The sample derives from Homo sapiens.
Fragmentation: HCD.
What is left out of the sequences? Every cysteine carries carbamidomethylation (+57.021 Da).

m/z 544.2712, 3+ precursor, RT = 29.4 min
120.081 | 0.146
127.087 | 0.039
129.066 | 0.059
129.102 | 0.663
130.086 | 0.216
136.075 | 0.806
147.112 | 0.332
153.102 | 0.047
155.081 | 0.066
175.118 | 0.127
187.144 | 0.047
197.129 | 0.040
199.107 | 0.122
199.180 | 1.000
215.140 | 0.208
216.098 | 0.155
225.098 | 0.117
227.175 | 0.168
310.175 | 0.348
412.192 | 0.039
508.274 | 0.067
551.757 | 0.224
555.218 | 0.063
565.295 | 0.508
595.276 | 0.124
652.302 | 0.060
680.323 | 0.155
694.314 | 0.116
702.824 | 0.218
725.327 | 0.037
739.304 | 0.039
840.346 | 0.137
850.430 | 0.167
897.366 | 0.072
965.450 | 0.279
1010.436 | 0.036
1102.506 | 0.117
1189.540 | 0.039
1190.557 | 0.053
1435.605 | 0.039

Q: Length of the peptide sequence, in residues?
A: Residues: 15.

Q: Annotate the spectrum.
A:
127.087 GP-CO internal
129.102 y1-H2O
130.086 y1-NH3
136.075 imm(Y)
147.112 y1
155.081 GP internal
187.144 LT-CO internal
197.129 LT-H2O internal
199.107 PT internal
199.180 a2
215.140 LT internal
216.098 TN internal
225.098 SH internal
227.175 b2
310.175 y2
508.274 y4
551.757 y10^2
565.295 y5
595.276 y11^2
652.302 y12^2
680.323 y6
694.314 y13-NH3^2
702.824 y13^2
850.430 y8
965.450 y9
1102.506 y10
1189.540 y11

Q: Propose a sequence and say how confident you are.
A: LLTNSHDGLDGPTYK, confident, 99%

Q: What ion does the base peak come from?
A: m/z 199.180 corresponds to a2, i.e. the first 2 residues (LL), charge 1+, minus CO.

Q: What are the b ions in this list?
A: b2.

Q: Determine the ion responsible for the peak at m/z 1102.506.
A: It is y10 at m/z 1102.506: the last 10 residues (HDGLDGPTYK), charge 1+.